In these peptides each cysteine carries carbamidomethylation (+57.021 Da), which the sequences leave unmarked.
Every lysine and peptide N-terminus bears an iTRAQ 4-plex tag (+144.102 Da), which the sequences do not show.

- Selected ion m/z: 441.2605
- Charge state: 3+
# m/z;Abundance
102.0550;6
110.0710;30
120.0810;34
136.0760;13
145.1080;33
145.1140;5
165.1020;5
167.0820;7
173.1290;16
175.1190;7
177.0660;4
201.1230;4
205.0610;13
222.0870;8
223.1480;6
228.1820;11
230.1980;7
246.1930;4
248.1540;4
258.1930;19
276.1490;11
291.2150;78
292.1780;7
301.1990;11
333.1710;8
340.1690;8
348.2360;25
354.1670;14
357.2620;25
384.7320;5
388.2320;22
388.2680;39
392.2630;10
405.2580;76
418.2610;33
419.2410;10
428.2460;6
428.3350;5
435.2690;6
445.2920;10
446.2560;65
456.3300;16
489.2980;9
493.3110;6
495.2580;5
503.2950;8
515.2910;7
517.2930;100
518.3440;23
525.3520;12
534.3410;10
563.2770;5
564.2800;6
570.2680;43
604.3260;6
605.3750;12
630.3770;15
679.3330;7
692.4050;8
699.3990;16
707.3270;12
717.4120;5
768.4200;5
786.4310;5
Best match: MGLALSSLNK [confident, 99%]
Modified residues: only the fixed ones; Molecular formula: C52[13C]6H104N14[15N]2O16S; Bond coverage: 9 of 9; Source protein: Small glutamine-rich tetratricopeptide repeat-containing protein alpha (Sgta, Q8BJU0)
Interpreted peaks:
  517.29 b4
  291.22 y1
  405.26 y2
  446.26 b3
  145.11 tag ion
  418.26 a3
  518.34 y3
  388.23 y2-NH3
  699.40 b6-H2O
  173.13 int. LS-CO
  630.38 b5
  605.38 y4
  276.15 b1
  489.30 a4
  333.17 b2
  692.41 y5
  428.25 b3-H2O
  786.43 b7-H2O
  717.41 b6
  248.15 a1
  201.12 int. LS

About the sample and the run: Source species: Mus musculus. Recorded for this sample: material: sperm; itraq mix: Cmtm4 knockout and wild type. The peptides result from digestion with trypsin. Instrument | Q Exactive.